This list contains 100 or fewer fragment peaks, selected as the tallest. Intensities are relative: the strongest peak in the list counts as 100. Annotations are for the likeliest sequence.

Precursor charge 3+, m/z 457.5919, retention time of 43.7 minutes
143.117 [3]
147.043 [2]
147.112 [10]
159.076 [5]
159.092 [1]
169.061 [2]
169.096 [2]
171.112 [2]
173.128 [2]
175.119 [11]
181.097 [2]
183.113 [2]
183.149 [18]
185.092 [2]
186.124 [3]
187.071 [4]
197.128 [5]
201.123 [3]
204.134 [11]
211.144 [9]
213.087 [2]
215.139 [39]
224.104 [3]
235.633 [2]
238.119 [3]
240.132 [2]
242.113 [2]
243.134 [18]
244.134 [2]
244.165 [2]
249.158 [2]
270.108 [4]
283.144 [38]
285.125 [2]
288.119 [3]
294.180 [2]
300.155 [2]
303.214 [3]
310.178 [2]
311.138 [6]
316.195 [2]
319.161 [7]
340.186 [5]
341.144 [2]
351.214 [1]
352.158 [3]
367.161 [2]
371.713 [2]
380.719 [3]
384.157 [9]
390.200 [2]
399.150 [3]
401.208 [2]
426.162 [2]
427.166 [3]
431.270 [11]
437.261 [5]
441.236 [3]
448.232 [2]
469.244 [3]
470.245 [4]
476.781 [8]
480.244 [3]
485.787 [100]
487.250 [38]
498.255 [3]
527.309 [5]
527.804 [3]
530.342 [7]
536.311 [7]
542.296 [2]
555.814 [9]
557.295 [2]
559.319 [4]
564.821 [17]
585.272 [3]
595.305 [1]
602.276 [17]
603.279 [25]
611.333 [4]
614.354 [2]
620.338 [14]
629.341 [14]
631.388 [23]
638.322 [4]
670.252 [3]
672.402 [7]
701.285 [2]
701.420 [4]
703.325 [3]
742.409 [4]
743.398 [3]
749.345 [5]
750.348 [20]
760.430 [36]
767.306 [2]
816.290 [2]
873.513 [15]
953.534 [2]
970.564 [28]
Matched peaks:
485.787 → y8++
215.139 → a2
760.430 → y6
970.564 → y8
631.388 → y5
243.134 → b2
183.149 → int PL-CO
564.821 → y10++
873.513 → y7
620.338 → y11-H2O++
629.341 → y11++
431.270 → y3
175.119 → y1
211.144 → int PL
555.814 → y10-H2O++
476.781 → y8-H2O++
536.311 → y9++
530.342 → y4
340.186 → int PLE
527.309 → y9-H2O++
437.261 → y7++
159.076 → int GT
611.333 → b6
270.108 → int EGT-H2O
187.071 → int EG
380.719 → y6++
480.244 → b5-H2O
288.119 → int EGT
743.398 → y6-NH3
201.123 → int TV
498.255 → b5
303.214 → y2
441.236 → int TPLE
169.061 → int EG-H2O
316.195 → y5++
173.128 → int TV-CO
300.155 → b3
183.113 → int TV-H2O
371.713 → y6-H2O++
953.534 → y8-NH3
Best hit: IEGTPLETVQKR
Posterior probability: 0.99
Runners-up: nothing close
Modified residues: none; Chemical formula: C59H103N17O20; Theoretical neutral mass: 1369.7565 Da; Error: -1.9 ppm; Cleavages seen: 11 of 11; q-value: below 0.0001; Taxon: Cricetulus griseus; Observed mass: 1369.754 Da

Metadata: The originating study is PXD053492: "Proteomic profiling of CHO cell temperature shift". Sample: Cricetulus griseus. Conditions of this sample: strain: CHO-K1 (monoclonal antibody producing); material: cells; medium: SFM-II; treatment: 37 °C (no shift). Protease: trypsin. Fragmentation was carried out by HCD, with Orbitrap Eclipse as the instrument.